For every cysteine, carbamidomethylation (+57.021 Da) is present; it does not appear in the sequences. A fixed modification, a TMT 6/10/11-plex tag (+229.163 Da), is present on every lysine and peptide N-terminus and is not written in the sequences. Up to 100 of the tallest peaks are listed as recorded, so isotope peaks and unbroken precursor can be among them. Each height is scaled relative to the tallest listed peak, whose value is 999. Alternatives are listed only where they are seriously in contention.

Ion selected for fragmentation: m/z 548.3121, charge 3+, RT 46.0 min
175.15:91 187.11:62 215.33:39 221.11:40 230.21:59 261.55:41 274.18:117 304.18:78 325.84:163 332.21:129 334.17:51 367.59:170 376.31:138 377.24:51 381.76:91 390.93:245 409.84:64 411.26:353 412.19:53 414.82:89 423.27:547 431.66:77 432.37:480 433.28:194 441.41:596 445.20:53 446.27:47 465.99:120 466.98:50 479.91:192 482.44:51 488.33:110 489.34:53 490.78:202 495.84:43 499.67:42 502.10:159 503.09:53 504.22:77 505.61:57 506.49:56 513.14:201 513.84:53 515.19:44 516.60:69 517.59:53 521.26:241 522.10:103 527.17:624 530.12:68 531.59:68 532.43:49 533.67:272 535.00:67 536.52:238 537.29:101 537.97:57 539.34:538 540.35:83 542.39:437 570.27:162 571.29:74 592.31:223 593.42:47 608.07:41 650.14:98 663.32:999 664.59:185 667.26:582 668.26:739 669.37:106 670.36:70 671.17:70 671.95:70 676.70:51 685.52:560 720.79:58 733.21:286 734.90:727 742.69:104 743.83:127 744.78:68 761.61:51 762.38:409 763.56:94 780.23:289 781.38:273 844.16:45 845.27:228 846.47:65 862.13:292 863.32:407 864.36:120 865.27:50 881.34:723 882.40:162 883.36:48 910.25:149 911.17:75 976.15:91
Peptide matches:
1. FTNAVTLQQHVR, firm, 99%
Modifications: only the fixed ones
Backbone bonds with an ion: 9 of 11
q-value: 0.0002
Protein: Sal-like protein 2 (SALL2, Q9Y467)
Species: Homo sapiens
Explained peaks:
y1 175.15
y2 274.18
y3 411.26
y4 539.34
y5 667.26
y6 780.23
y6^2 390.93
y7 881.34
y7^2 441.41
y8^2 490.78
b3 592.31
b4 663.32
b5 762.38
b6 863.32
b6^2 432.37
b10^2 685.52
b11^2 734.90
y4-H2O 521.26
b7-H2O^2 479.91
b6-H2O^2 or y11^3 423.27
precursor-H2O^3 542.39
y3 M+1 412.19
y4-H2O M+1 522.10
y4 M+1 540.35
b3 M+1 593.42
b5 M+1 763.56
b6 M+1 864.36
y7 M+1 882.40

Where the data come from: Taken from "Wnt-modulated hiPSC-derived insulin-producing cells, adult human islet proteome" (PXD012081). Taxonomy: Homo sapiens. Proteins were cut into peptides with trypsin. Measured on Orbitrap Fusion (CID). MS2 resolution: low (0.5 m/z tolerance).